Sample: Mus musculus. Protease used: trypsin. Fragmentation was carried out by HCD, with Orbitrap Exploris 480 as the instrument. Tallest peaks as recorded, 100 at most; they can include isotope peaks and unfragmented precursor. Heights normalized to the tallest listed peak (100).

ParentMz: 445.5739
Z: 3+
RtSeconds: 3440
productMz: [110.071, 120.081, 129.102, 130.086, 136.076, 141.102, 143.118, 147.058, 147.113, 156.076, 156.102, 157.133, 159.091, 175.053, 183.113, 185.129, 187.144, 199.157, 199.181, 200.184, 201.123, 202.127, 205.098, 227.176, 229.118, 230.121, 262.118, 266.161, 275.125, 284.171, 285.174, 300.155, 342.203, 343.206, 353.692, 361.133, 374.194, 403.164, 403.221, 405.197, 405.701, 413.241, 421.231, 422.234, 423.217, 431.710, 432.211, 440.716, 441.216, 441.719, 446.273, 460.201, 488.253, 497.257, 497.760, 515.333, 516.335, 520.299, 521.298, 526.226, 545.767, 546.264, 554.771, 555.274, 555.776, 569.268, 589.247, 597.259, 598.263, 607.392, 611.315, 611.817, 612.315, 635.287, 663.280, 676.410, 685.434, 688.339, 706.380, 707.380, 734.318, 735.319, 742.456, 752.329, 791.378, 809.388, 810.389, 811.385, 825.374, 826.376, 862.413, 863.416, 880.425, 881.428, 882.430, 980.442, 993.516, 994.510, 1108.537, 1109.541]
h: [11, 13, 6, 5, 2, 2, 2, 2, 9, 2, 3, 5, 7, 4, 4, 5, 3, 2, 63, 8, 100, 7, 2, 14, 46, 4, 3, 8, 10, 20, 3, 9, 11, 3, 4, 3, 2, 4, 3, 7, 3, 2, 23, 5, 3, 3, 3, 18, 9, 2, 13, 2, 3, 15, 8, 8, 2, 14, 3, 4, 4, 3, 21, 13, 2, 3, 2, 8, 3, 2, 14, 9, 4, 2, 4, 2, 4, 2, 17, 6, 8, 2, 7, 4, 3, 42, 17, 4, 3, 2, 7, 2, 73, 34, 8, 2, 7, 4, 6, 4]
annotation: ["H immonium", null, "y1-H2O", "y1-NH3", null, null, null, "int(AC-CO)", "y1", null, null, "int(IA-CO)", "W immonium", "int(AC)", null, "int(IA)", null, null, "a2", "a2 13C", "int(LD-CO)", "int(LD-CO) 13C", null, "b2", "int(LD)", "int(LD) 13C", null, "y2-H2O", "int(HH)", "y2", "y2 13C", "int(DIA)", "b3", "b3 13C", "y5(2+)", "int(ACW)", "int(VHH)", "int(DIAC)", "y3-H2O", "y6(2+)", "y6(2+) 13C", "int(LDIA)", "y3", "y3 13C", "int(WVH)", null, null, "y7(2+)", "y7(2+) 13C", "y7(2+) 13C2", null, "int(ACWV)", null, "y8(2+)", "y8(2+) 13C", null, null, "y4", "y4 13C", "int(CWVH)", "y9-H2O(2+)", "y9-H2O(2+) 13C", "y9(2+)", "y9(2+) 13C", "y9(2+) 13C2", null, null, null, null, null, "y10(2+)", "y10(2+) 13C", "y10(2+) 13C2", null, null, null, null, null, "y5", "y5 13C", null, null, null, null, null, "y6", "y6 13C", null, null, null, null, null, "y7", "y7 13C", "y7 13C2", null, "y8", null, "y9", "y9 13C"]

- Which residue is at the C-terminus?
  K = lysine.

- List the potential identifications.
  ILDIACWVHHK 99%

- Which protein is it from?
  Cathepsin D (Ctsd, P18242), residues 112 to 122.

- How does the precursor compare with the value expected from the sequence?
  Expected m/z 445.5728; deviation +2.5 ppm.